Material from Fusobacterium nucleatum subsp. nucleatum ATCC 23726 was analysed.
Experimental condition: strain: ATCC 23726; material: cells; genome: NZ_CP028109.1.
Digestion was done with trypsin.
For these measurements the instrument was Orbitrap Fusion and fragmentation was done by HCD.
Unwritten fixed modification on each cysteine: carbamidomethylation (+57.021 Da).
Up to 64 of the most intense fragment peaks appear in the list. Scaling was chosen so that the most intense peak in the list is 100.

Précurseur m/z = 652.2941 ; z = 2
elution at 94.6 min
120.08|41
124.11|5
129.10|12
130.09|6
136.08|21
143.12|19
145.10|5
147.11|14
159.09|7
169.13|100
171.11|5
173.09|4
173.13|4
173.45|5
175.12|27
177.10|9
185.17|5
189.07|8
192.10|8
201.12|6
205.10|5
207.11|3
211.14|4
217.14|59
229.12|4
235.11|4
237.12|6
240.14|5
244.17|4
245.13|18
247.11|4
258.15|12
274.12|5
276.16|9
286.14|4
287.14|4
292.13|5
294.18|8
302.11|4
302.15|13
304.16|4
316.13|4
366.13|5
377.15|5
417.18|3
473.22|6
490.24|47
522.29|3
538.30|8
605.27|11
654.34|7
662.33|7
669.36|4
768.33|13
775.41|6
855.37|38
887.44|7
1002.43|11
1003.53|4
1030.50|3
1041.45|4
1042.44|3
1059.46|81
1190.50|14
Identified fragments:
* 175.12 = y1 +R
* 304.16 = y2 +E
* 490.24 = y3 +W
* 605.27 = y4 +D
* 768.33 = y5 +Y
* 855.37 = y6 +S
* 1002.43 = y7 +F
* 1059.46 = y8 +G
* 1190.50 = y9 +M
* 245.13 = b2 +LM
* 302.15 = b3 +G
* 287.14 = y2-NH3
* 473.22 = y3-NH3
* 1041.45 = y8-H2O
* 1042.44 = y8-NH3
* 217.14 = a2
* 177.10 = int(GF-CO)
* 205.10 = int(GF)
* 207.11 = int(FS-CO)
* 235.11 = int(FS)
* 274.12 = int(DW-CO)
* 292.13 = int(GFS)
* 302.11 = int(DW)
* 316.13 = int(WE)
* 366.13 = int(SYD)
* 120.08 = immonium F
* 136.08 = immonium Y
* 159.09 = immonium W
First choice: LMGFSYDWER (prob. 0.99)
Modifications: none
Elemental formula: C60H82N14O17S
Theoretical neutral mass: 1302.5703 Da
Precursor error: +2.6 ppm
Explained intensity: 59%
Backbone bonds with an ion: 9 of 9
Protein: Leucine--tRNA ligase (leuS, Q8RIQ3)
Species: Fusobacterium nucleatum
Stretches of unproven order: none
Probably mixed in: MGIDLLSFSGHK, 2+, precursor 652.84. Ions: y1 147.11, b2 189.07, b4 417.18, y6 662.33, y7 775.41, y9 1003.53